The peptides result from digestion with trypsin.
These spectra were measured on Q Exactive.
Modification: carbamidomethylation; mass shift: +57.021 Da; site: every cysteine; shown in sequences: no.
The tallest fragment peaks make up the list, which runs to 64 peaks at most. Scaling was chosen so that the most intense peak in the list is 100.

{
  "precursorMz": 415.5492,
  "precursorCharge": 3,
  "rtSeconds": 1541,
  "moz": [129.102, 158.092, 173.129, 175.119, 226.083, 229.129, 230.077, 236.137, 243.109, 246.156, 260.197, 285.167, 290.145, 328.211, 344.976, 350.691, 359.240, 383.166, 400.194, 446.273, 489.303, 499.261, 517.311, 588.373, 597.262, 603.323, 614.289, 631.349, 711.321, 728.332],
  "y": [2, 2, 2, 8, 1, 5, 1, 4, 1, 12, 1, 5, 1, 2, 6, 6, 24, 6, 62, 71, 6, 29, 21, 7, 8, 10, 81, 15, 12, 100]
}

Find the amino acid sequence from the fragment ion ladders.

Neutral precursor mass: 1243.626 Da, from m/z 415.5492 at charge 3+.

y-ion ladder, read starting at the C-terminus, from H2O plus a proton (19.018):
y1 175.119: +156.101 = R
y2 246.156: +71.037 = A
y3 359.240: +113.084 = L/I
y4 446.273: +87.033 = S
y5 517.311: +71.038 = A
y6 631.349: +114.038 = N
The whole peptide (MH+) lies 613.28 above the last y ion, matching an unread stretch

b ions read from the N-terminal end; the starting point is a proton (1.007):
b2 285.167: +284.160 = a gap that could be Q + R
b3 400.194: +115.027 = D
b4 499.261: +99.067 = V
b5 614.289: +115.028 = D
b6 728.332: +114.043 = N

Partial sequence: <gap 284.160>DVDNASLAR. Mass does not tell L from I, so L stands for either.

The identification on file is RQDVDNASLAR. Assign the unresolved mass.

284.160: RQ, 284.160 by calculation
The peptide's calculated mass is 1243.627 Da.

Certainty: confident
Ions assigned: 728.332 = b6; 614.289 = b5; 446.273 = y4; 400.194 = b3; 499.261 = b4; 359.240 = y3; 517.311 = y5; 631.349 = y6; 246.156 = y2; 597.262 = b5-NH3; 175.119 = y1; 383.166 = b3-NH3; 285.167 = b2; 229.129 = y2-NH3; 158.092 = y1-NH3; 230.077 = DN internal